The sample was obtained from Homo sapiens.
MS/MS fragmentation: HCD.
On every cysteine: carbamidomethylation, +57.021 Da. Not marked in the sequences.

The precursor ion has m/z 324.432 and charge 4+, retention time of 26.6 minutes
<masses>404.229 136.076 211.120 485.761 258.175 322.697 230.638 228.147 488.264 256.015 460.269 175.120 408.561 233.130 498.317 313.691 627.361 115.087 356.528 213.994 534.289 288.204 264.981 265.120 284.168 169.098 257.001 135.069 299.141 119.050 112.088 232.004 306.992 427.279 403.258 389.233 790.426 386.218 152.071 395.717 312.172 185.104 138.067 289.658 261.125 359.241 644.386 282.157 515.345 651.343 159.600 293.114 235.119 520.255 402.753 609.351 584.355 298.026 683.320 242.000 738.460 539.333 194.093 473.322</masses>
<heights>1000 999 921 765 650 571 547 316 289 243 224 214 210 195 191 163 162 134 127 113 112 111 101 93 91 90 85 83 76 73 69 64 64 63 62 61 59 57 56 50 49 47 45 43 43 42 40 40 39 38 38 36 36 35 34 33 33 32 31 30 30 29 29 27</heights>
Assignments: 112.088 (imm. R-17) | 136.076 (imm. Y) | 211.120 (b2-17) | 228.147 (b2) | 233.130 (internal PY-28) | 258.175 (y4^2) | 261.125 (internal PY) | 265.120 (internal YE-28) | 288.204 (y2) | 293.114 (internal YE) | 313.691 (y5-18^2) | 322.697 (y5^2) | 356.528 (y8^3) | 395.717 (y6-17^2) | 404.229 (y6^2) | 408.561 (y9^3) | 427.279 (y3-17) | 460.269 (a4) | 485.761 (y7^2) | 488.264 (b4) | 498.317 (y4-17) | 515.345 (y4) | 520.255 (internal YEAR) | 534.289 (y8^2) | 627.361 (y5-17) | 644.386 (y5) | 790.426 (y6-17)
Rank 1: ARPYYEARRL
Reliability: very high, 99%
Modified residues: none
Molecular formula: C58H91N19O15
Bonds covered: 7 of 9
Protein: SH3 domain-binding protein 5-like (SH3BP5L, Q7L8J4)
Position in protein: 113-122
Protein's organism: Homo sapiens
Neutral mass: 1293.699 Da